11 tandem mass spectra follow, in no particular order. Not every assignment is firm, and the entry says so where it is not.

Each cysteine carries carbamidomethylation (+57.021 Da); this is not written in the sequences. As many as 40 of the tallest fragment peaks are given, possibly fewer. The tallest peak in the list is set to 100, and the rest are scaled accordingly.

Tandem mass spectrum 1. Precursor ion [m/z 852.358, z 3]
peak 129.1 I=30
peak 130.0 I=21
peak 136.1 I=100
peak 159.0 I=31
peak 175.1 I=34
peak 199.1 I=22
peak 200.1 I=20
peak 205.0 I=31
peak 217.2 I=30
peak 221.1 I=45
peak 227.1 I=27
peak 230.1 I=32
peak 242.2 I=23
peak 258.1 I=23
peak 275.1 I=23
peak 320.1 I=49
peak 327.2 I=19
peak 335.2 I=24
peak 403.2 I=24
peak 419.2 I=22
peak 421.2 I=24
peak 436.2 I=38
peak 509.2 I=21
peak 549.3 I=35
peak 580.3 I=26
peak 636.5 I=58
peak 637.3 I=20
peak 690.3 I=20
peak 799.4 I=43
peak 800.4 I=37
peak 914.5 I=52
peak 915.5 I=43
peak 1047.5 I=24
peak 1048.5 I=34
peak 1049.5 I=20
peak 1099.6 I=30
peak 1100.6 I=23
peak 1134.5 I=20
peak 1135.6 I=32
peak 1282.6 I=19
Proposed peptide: YGVAGAEYWDNNDGQDYSLTCR selected as M+1
How sure: fairly confident
Bond coverage: 10 of 21; Source protein: Protein phosphatase 1 regulatory subunit (Ppp1r3d, D3ZZ26); Residues: 239-260; Protein's organism: Rattus norvegicus; Precursor neutral mass: 2554.052 Da (M+1 peak)
Explained peaks: imm Y 136.1; imm W 159.0; y1 175.1; b2 221.1; y4²⁺ 275.1; b3 320.1; y2 335.2; y3-NH3 419.2; y3 436.2; y4 549.3; y5 636.5; y5 iso1 637.3; y6 799.4; y7 914.5; y9 1099.6; y9 iso1 1100.6

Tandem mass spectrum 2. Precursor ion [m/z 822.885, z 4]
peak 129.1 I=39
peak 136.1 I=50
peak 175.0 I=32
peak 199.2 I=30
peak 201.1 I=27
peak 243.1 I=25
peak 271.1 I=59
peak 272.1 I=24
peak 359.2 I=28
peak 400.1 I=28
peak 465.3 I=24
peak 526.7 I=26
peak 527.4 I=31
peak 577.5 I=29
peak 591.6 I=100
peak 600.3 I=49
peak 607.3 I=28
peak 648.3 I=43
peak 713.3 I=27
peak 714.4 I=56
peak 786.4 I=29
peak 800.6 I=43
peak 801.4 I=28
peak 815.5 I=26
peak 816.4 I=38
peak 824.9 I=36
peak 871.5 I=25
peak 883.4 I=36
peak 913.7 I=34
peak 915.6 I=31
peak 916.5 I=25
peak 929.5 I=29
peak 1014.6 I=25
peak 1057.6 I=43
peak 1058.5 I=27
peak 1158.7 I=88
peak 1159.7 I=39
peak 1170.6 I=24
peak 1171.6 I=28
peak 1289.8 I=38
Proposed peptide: S(+79.97)NSIPTHEAAFELYSGSQMGSTLSLAERPK
How sure: tentative
Other candidates: SNS(+79.97)IPTHEAAFELYSGSQMGSTLSLAERPK (doubtful); SNSIPT(+79.97)HEAAFELYSGSQMGSTLSLAERPK (doubtful)
Precursor neutral mass: 3287.511 Da
Explained peaks for the leading candidate: y1-H2O 129.1; imm Y 136.1; b3-H3PO4 271.1; y5 600.3; y6 713.3; y7 800.6; y7 iso1 801.4; b15-H3PO4²⁺ 815.5; y16²⁺ or y23³⁺ 824.9; y8 913.7; y9 1014.6; y11 1158.7; y11 iso1 1159.7; y12 1289.8

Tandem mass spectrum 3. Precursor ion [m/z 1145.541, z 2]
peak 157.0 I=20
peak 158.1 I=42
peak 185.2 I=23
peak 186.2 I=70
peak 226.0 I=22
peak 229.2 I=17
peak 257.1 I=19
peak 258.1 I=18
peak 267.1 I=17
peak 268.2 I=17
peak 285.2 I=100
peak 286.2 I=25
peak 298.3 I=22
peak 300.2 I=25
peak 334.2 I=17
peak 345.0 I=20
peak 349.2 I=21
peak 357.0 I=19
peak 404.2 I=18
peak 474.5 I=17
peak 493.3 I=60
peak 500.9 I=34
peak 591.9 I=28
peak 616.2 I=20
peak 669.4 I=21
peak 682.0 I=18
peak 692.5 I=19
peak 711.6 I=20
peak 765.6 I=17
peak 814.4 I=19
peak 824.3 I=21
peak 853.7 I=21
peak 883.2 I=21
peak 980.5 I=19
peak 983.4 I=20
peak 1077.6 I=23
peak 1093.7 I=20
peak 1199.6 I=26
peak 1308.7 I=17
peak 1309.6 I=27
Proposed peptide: NAVFSPSMFGSALQEVMSMQK selected as M+1
How sure: fairly confident
Bond coverage: 7 of 20; Source protein: Rho GTPase-activating protein 39 (Arhgap39, A6HSD4); Residues: 906-926; Protein's organism: Rattus norvegicus; Precursor neutral mass: 2289.067 Da (M+1 peak)
Explained peaks: a2 158.1; b2 186.2; a3 or y2-H2O 257.1; b3-H2O 267.1; b3 285.2; a4 404.2; y4 493.3; b6 616.2; y8 980.5; y9 1093.7; y12 1308.7; b13 1309.6

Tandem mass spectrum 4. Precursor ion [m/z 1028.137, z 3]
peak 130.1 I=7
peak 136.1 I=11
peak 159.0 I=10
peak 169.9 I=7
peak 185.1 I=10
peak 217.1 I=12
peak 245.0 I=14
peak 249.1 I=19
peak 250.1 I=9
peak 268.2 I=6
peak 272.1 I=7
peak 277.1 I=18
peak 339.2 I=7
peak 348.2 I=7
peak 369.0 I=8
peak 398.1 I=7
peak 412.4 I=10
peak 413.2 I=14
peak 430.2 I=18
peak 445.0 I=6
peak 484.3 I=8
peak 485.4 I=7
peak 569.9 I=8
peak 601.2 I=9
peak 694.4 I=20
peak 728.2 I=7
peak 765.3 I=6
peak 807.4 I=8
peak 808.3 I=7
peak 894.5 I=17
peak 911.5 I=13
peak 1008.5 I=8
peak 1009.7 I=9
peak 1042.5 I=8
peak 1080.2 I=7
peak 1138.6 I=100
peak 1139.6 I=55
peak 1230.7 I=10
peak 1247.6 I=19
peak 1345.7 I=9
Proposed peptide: SRS(+79.97)VSSVAGMGMDPSTTGGVPFSLYTPASR
How sure: doubtful
Other candidates: SRSVS(+79.97)SVAGMGMDPSTTGGVPFSLYTPASR (doubtful); SRSVSS(+79.97)VAGMGMDPSTTGGVPFSLYTPASR (doubtful); S(+79.97)RSVSSVAGMGMDPSTTGGVPFSLYTPASR (doubtful)
Source protein: E3 ubiquitin-protein ligase ZNRF1 (Znrf1, A0A8I5ZUZ1); Residues: 48-77; Protein's organism: Rattus norvegicus; Precursor neutral mass: 3081.389 Da
Explained peaks for the leading candidate: imm Y 136.1; y2-NH3 245.0; b4-H3PO4 or y4-H2O 412.4; y4-NH3 413.2; y4 430.2; y10²⁺ 569.9; y6 694.4; y7 807.4; y8 894.5; b9 911.5; b10 1042.5; y10 or b23²⁺ 1138.6; b12 1230.7; b13-H3PO4 1247.6; b13 1345.7

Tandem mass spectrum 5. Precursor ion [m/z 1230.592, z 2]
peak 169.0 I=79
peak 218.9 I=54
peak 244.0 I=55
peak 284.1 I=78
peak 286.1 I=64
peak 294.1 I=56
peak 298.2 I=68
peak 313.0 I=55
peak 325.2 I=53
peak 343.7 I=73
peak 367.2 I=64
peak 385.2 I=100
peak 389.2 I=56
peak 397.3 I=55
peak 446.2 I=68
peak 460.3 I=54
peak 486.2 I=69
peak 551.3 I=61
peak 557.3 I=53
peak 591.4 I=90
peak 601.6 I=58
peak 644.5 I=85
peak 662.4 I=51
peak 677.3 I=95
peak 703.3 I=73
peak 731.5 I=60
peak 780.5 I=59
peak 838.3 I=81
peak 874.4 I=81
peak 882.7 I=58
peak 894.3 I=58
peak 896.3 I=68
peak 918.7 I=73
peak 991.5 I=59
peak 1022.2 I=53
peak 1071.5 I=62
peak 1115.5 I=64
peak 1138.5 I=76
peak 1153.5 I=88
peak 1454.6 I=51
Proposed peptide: TPVSMAASFEDGLYMQSVVDAIK selected as M+1
How sure: leaning
Other candidates: TPVSMAASFEDGLYMQ(+0.98)SVVDAIK (doubtful)
Precursor neutral mass: 2459.169 Da (M+1 peak)
Explained peaks for the leading candidate: b3 298.2; b4-H2O 367.2; b4 385.2; y4 446.2; y6 644.5; y12²⁺ 662.4; y7 731.5; b9-H2O 874.4; y10 1153.5

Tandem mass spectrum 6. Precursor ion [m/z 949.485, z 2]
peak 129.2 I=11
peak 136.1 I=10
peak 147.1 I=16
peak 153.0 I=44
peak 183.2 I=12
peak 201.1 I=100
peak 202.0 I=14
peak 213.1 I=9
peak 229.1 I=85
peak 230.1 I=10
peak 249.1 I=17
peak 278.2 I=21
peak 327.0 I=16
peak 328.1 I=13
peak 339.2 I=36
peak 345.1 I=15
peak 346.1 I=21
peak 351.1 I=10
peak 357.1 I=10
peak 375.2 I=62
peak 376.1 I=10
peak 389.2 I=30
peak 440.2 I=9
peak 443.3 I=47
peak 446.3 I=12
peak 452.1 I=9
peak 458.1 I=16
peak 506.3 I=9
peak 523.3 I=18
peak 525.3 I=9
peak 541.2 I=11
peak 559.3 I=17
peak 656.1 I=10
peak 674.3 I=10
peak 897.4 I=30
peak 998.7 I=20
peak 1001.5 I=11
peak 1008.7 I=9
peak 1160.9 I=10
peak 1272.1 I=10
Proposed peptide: PMVDPSCITPIQLAPMK
How sure: confident
Bond coverage: 10 of 16; Source protein: Serine/threonine-protein kinase PAK 5 (Pak5, D4A280); Residues: 52-68; Protein's organism: Rattus norvegicus; Precursor neutral mass: 1896.955 Da
Explained peaks: y1-H2O 129.2; y1 147.1; a2 201.1; b2 229.1; y2 278.2; b3 328.1; y3-H2O 357.1; y3 375.2; y3 iso1 376.1; b4 443.3; y4 446.3; y5 559.3; y8 897.4; y9 998.7; b9 1001.5

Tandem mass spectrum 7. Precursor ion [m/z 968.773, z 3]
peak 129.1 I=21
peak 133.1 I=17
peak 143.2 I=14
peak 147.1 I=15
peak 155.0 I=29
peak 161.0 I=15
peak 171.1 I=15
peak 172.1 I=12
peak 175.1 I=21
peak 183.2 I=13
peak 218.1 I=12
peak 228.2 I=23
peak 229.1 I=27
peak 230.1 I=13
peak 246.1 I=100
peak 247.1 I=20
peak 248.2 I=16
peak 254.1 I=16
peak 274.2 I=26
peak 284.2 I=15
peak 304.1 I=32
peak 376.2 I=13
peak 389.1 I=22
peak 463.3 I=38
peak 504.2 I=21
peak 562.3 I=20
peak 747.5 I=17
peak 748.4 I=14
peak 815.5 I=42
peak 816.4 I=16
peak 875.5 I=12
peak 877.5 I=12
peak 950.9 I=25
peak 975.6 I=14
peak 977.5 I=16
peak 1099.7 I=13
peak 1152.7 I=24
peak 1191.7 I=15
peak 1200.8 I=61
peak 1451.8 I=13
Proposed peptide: CLDDPPTEIREEEDEMEPGVVSGTAK selected as M+1
How sure: fairly confident
Bond coverage: 9 of 25; Source protein: Phosphatidylinositol 4-kinase beta (Pi4kb, O08561); Residues: 89-114; Protein's organism: Rattus norvegicus; Precursor neutral mass: 2903.297 Da (M+1 peak)
Explained peaks: y1-H2O 129.1; a1 133.1; y1 147.1; y2 218.1; a2 246.1; b2 274.2; y4 376.2; b3 389.1; y5 463.3; b4 504.2; y6 562.3; y9 815.5; y9 iso1 816.4; y24³⁺ 877.5; y22-H2O²⁺ 1191.7; y22²⁺ 1200.8

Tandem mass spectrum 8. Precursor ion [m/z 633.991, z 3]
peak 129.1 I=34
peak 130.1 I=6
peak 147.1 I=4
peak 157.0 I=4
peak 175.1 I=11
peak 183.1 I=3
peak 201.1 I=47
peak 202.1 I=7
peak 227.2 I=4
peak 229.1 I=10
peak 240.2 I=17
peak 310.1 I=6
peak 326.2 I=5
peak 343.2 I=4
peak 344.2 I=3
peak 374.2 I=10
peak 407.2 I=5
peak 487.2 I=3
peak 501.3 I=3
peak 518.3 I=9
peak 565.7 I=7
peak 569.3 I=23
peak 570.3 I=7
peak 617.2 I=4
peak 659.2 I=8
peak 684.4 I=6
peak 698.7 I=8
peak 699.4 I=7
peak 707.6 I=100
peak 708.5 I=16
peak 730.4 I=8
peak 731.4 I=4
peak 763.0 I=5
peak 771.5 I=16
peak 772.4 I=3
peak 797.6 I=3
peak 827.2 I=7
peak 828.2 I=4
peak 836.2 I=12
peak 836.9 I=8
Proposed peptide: DLEKPGEREDLVSAGQR selected as M+1
How sure: confident
Bond coverage: 8 of 16; Precursor neutral mass: 1898.951 Da (M+1 peak)
Explained peaks: y1 175.1; a2 201.1; b2 229.1; y3-NH3 343.2; y5-NH3 501.3; y5 518.3; y10²⁺ 565.7; y6 617.2; y13-H2O²⁺ or y13-NH3²⁺ 698.7; y13²⁺ 707.6; y7 730.4; y7 iso1 731.4; y14²⁺ 771.5; y15²⁺ 836.2

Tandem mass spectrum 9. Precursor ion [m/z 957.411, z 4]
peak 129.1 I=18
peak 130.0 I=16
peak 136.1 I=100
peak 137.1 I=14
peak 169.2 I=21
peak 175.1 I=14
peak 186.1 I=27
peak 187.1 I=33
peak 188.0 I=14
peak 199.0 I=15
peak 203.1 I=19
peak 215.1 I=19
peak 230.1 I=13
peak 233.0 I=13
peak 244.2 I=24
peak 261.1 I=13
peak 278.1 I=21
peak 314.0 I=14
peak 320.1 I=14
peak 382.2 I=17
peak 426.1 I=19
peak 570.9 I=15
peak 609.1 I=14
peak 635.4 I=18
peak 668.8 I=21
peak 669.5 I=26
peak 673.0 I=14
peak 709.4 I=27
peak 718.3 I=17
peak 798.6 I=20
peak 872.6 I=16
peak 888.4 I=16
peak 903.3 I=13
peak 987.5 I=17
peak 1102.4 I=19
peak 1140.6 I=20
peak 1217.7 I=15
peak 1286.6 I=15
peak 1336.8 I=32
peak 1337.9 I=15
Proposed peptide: TLLDHEYDDDSEYNVDSYSMPVNEVDKELS(+79.97)PK
How sure: fairly confident
Bond coverage: 7 of 31; Source protein: Clavesin-2 (Clvs2, A6JUQ6); Residues: 264-295; Protein's organism: Rattus norvegicus; Precursor neutral mass: 3825.615 Da
Explained peaks: y1-H2O 129.1; imm Y 136.1; a2 187.1; b2 215.1; y2 244.2; y10-H3PO4²⁺ 570.9; y5-H2O or y16³⁺ 635.4; b6 709.4; y7-H3PO4 798.6; b7 872.6; y16-H3PO4²⁺ or y23-H2O³⁺ 903.3; b8 987.5; b9 1102.4; y10-H3PO4 1140.6; b10 1217.7; y12-H3PO4 1336.8; y12-H3PO4 iso1 1337.9

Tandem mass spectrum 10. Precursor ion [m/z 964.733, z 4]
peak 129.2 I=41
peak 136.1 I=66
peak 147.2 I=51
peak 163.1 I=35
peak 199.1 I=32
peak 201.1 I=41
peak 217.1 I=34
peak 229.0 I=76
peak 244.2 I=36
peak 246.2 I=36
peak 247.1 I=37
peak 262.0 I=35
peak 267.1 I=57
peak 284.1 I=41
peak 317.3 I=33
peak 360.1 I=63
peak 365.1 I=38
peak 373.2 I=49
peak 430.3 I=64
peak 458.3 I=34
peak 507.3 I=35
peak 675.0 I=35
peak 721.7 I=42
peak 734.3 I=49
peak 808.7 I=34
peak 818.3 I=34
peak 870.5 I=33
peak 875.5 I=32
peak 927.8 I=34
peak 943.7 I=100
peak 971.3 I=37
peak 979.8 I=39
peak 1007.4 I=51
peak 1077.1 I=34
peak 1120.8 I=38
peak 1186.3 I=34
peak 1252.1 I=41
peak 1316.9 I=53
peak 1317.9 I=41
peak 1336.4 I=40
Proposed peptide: IDMYADGTQDLMMMIIGAPFKAPQ(+0.98)EKEESLALAVK
How sure: tentative
Other candidates: IDMYADGTQDLMMMIIGAPFKAPQEKEESLALAVK selected as M+1 (doubtful)
Precursor neutral mass: 3854.903 Da
Explained peaks for the leading candidate: y1-H2O 129.2; imm Y 136.1; y1 147.2; a2 201.1; b2 229.0; y2 246.2; y3 317.3; b3 360.1; y4 430.3; y17²⁺ 943.7; y19²⁺ 1007.4; y21²⁺ 1120.8; y22²⁺ 1186.3; y23²⁺ 1252.1

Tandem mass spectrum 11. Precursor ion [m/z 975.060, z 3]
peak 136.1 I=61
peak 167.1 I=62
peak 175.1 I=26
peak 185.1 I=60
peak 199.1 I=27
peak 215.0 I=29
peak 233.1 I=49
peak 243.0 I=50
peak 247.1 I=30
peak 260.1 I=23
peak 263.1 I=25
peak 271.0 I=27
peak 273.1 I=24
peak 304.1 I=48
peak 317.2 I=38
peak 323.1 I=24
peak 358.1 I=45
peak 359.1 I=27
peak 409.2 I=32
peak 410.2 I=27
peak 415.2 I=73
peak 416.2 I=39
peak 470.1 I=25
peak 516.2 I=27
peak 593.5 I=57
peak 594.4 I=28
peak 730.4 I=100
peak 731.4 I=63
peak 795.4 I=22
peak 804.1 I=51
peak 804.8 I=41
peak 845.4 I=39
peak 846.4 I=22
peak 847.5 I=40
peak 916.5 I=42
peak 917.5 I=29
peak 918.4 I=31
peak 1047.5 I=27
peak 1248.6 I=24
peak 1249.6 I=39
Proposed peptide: EMDGMDSGGVYSSPTCSN(+0.98)MADHALSFR
How sure: tentative
Other candidates: EMDGMDSGGVYSSPTCSNMADHALSFR selected as M+1 (doubtful)
Precursor neutral mass: 2922.158 Da
Explained peaks for the leading candidate: imm Y 136.1; y1 175.1; a2 233.1; y3 409.2; b4-H2O 415.2; y5 593.5; y5 iso1 594.4; y6 730.4; y14-H2O²⁺ or a8 795.4; y14²⁺ 804.8; y7 845.4; y7 iso1 846.4; y8 916.5; y8 iso1 917.5; y9 1047.5; y11 1249.6

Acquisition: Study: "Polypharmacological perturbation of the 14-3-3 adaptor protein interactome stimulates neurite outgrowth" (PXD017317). Taxonomy: Rattus norvegicus. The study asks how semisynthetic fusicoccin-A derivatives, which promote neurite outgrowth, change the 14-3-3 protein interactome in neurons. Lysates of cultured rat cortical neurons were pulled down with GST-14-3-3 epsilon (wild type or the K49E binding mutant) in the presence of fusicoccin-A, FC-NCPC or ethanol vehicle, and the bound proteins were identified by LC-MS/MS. enzyme=trypsin. The instrument was Orbitrap Fusion. MS2 resolution: low (0.5 m/z tolerance).